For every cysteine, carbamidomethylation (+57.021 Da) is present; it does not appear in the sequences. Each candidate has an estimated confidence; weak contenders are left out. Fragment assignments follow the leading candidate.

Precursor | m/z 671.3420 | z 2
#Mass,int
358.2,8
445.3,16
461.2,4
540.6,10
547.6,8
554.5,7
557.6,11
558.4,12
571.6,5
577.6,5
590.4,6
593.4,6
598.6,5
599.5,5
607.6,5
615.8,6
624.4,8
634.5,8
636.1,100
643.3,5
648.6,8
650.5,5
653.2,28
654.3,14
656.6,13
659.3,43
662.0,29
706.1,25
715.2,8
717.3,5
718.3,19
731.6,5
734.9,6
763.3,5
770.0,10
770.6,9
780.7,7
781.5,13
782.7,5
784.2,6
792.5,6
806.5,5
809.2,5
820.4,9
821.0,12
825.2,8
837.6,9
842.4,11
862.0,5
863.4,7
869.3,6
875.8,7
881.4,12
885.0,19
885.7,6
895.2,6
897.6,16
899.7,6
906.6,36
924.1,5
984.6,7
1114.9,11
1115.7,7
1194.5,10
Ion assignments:
358.2,y3
445.3,y4
558.4,y5
718.3,y6
881.4,y7
461.2,b4
624.4,b5
897.6,b7
984.6,b8
1194.5,b10
863.4,y7-H2O
Sequences that fit:
1. LLYAYCLSPIE - high, 99%
Mods: only the fixed ones
Error: +0.6 ppm
Intensity explained: 16%
Bonds covered: 6 of 10
Protein: Uncharacterized protein (NWMN_1278, A0A0H3K8J2)
Residues: 333-343
Neutral mass: 1340.669 Da
Residues the ladder does not order: L1-A4, P9-I10

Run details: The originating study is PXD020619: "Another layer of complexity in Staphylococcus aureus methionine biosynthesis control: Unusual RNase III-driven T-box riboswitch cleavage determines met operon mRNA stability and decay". The sample was obtained from Staphylococcus aureus subsp. aureus str. Newman. Proteolysis was carried out with trypsin. The experiment used CID for fragmentation. Fragment masses are of low resolution, good to about 0.5 m/z.